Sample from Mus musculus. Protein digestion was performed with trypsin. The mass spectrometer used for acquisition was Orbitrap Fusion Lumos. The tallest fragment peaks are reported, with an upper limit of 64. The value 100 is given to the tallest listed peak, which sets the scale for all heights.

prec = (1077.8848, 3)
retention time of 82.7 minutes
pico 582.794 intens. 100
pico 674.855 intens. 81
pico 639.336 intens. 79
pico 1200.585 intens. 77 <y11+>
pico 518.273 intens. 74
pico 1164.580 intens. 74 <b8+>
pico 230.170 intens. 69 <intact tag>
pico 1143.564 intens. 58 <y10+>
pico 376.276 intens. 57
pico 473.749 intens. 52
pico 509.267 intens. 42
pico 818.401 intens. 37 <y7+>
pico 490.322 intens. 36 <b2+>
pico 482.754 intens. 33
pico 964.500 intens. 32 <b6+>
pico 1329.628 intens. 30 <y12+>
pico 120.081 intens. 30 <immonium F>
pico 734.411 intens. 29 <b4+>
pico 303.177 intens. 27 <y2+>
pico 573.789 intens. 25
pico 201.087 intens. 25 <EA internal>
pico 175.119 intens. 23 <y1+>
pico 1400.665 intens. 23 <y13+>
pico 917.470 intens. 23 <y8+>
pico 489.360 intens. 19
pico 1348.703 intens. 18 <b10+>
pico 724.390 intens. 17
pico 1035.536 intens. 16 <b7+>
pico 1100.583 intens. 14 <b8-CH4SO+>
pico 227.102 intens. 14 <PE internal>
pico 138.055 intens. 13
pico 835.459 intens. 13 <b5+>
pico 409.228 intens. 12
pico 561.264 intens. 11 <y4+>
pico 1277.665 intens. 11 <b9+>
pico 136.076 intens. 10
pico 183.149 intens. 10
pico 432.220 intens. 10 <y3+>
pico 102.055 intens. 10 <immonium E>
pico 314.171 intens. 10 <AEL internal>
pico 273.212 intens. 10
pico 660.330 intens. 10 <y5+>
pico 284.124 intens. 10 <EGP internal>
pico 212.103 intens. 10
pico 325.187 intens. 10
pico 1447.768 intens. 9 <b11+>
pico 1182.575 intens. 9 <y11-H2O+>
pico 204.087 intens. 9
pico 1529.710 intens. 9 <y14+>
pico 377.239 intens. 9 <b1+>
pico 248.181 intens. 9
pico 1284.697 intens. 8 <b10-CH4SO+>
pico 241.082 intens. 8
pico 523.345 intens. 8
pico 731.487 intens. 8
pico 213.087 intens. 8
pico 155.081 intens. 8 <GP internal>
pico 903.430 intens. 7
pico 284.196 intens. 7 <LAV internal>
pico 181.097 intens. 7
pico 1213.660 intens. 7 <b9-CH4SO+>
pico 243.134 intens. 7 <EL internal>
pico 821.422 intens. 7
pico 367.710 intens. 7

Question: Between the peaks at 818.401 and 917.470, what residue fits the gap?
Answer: The step is 99.069; valine (V) has residue mass 99.068 and matches it.

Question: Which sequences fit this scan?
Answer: [+229.1629]-FLPM[+15.9949]TEAELAVLAAEAEGPEVGTVEEQR, high

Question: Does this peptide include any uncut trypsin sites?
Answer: Zero missed sites.

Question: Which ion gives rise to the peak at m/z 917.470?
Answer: Ion y8+ is the peak at m/z 917.470: the last 8 residues (VGTVEEQR), charge 1+.

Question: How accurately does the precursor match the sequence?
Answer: Compared with the calculated m/z (1077.8813), the error amounts to +3.3 ppm.

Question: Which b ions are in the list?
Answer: b1, b2, b4, b5, b6, b7, b8, b9, b10 and b11.